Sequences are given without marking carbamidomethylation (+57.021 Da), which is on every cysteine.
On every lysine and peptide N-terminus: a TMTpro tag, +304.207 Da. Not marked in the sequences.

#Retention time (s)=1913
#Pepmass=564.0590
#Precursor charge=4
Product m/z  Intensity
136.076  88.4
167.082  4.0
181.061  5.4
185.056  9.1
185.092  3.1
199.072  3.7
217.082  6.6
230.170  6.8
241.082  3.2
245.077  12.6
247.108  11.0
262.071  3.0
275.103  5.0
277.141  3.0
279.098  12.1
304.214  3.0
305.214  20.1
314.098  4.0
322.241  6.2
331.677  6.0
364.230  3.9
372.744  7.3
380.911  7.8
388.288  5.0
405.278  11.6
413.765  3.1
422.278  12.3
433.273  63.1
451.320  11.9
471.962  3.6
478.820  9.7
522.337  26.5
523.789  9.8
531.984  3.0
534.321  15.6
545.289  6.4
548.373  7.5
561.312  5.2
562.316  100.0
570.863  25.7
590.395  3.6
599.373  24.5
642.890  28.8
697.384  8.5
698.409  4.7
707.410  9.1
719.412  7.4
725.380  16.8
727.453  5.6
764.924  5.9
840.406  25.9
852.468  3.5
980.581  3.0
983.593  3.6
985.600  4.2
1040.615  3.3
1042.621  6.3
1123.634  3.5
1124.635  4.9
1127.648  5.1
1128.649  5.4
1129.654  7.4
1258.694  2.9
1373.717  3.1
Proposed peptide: QEYDESGPSIVHRK, very strong
Monoisotopic mass: 2252.2046 Da | Precursor error: +1.0 ppm | Intensity explained: 79% | Bond coverage: 13 of 13 | Order taken from the database: none
Peak labels: 136.076 = imm Y, 167.082 = internal PS-H2O, 185.092 = internal PS, 199.072 = internal ES-H2O, 217.082 = internal ES, 245.077 = internal DE, 279.098 = internal YD, 304.214 = y2 2+, 305.214 = tag ion, 364.230 = y3-NH3 2+, 372.744 = y3 2+, 380.911 = y7 3+, 405.278 = a1, 413.765 = y4-NH3 2+, 422.278 = y4 2+, 433.273 = b1, 451.320 = y1, 478.820 = y5 2+, 522.337 = y6 2+, 534.321 = a2, 545.289 = b2-NH3, 562.316 = b2, 570.863 = y7 2+, 590.395 = y2-NH3, 599.373 = y8 2+, 642.890 = y9 2+, 697.384 = a3, 698.409 = y10-H2O 2+, 707.410 = y10 2+, 725.380 = b3, 727.453 = y3-NH3, 764.924 = y11 2+, 840.406 = b4

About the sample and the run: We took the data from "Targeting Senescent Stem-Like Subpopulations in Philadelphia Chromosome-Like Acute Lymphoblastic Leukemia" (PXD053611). Taxonomy: Mus musculus. The sample: run type: fraction series; material: leukemia cells from xenograft; health: CRLF2-rearranged Ph-like B-cell acute lymphoblastic leukemia; treatment: ruxolitinib in vivo; extract: TiO2 phosphopeptide enrichment; mixed channels: ruxolitinib 0, 3, 7, 28, 56 days in two xenograft models; fraction: 5. The protease used was trypsin. The instrument was Q Exactive HF, and the fragmentation method was HCD.